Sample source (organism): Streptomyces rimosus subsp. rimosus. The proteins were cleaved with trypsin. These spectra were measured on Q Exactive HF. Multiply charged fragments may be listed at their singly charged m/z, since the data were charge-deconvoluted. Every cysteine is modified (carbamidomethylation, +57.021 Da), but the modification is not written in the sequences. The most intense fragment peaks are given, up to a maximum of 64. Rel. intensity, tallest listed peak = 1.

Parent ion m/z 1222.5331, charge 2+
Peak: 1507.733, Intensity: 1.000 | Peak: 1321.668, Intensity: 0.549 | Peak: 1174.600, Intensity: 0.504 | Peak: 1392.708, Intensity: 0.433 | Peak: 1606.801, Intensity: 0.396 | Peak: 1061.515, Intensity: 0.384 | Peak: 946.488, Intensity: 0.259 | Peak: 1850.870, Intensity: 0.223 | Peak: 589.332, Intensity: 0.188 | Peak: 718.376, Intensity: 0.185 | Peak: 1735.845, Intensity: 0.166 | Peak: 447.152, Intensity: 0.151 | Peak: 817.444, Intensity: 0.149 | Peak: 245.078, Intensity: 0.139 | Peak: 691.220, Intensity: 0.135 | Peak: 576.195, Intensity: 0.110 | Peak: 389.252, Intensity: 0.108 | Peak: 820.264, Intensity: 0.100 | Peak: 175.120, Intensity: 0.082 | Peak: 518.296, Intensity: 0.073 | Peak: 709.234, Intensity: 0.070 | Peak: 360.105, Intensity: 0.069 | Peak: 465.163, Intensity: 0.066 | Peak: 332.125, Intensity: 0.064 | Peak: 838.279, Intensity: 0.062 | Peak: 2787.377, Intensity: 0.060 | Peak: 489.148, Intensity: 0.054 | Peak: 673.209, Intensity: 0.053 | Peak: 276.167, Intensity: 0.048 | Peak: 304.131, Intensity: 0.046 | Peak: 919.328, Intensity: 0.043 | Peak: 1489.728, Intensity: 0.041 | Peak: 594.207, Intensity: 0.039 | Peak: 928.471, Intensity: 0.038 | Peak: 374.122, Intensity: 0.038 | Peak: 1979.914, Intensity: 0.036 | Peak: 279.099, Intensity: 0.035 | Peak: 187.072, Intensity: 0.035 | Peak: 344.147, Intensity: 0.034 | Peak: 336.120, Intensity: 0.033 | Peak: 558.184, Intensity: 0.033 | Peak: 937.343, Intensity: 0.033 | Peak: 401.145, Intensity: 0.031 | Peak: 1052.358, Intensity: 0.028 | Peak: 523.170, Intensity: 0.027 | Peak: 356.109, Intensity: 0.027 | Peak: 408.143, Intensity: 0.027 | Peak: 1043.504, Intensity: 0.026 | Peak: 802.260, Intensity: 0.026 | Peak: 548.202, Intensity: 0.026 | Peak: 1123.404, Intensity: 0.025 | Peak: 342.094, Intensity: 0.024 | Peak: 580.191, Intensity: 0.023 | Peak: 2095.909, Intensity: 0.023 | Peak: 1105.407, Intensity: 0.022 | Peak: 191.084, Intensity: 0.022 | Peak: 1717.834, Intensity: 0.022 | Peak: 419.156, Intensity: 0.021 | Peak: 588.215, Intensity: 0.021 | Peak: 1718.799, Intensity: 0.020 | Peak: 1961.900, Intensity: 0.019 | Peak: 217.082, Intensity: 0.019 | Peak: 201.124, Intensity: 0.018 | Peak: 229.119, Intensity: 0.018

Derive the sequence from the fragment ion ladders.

The neutral mass calculated from the precursor m/z 1222.5331 and charge 2+ is 2443.052 Da.

We read the y series from the C-terminus, starting from water plus a proton (19.018):
y1 175.120: +156.102 = R
y2 276.167: +101.047 = T
y3 389.252: +113.085 = L/I
y4 518.296: +129.044 = E
y5 589.332: +71.036 = A
y6 718.376: +129.044 = E
y7 817.444: +99.068 = V
y8 946.488: +129.044 = E
y9 1061.515: +115.027 = D
y10 1174.600: +113.085 = L/I
y11 1321.668: +147.068 = F
y12 1392.708: +71.040 = A
y13 1507.733: +115.025 = D
y14 1606.801: +99.068 = V
y15 1735.845: +129.044 = E
y16 1850.870: +115.025 = D
y17 1979.914: +129.044 = E
Taking the last y ion from MH+ leaves 464.14 = residues not identified by this step

b ladder as read from the N-terminus, with a proton (1.007) as the base:
b 187.072: +186.065 = perhaps W, or A + D, or E + G (order unknown)
b 465.163: +278.091 = perhaps D + Y, or F + M, or M + M(+15.99) (order unknown)
b 594.207: +129.044 = E
b 709.234: +115.027 = D
b 838.279: +129.045 = E
b 937.343: +99.064 = V
b 1123.404: +186.061 = perhaps W, or A + D, or E + G (order unknown)

That gives [186.065][278.091]EDEVDAFLDEVEAELTR; these steps do not settle the rest. Read L as L or I.

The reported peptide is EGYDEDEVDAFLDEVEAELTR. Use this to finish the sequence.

186.065: EG, 186.064 by calculation
278.091: YD, 278.090 by calculation
Total: 2443.055 Da calculated, 2443.052 Da from the precursor.

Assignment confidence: 99%
Marked peaks: 175.120 (y(1)) | 276.167 (y(2)) | 389.252 (y(3)) | 518.296 (y(4)) | 589.332 (y(5)) | 718.376 (y(6)) | 817.444 (y(7)) | 946.488 (y(8)) | 1061.515 (y(9)) | 1174.600 (y(10)) | 1321.668 (y(11)) | 1392.708 (y(12)) | 1507.733 (y(13)) | 1606.801 (y(14)) | 1735.845 (y(15)) | 1850.870 (y(16)) | 1979.914 (y(17)) | 187.072 (b(2)) | 465.163 (b(4)) | 594.207 (b(5)) | 709.234 (b(6)) | 838.279 (b(7)) | 937.343 (b(8)) | 1123.404 (b(10)) | 928.471 (y(8)-H2O) | 1043.504 (y(9)-H2O) | 1489.728 (y(13)-H2O) | 1717.834 (y(15)-H2O) | 1961.900 (y(17)-H2O) | 332.125 (b(3)-H2O) | 447.152 (b(4)-H2O) | 576.195 (b(5)-H2O) | 691.220 (b(6)-H2O) | 820.264 (b(7)-H2O) | 919.328 (b(8)-H2O) | 1105.407 (b(10)-H2O) | 201.124 (internal EV-CO) | 217.082 (internal DE-CO) | 229.119 (internal EV) | 245.078 (internal DE) | 279.099 (internal YD) | 336.120 (internal GYD) | 342.094 (internal DED-H2O) | 344.147 (internal DEV) | 356.109 (internal EDE-H2O) | 360.105 (internal DED) | 374.122 (internal EDE) | 408.143 (internal YDE) | 489.148 (internal DEDE) | 523.170 (internal YDED)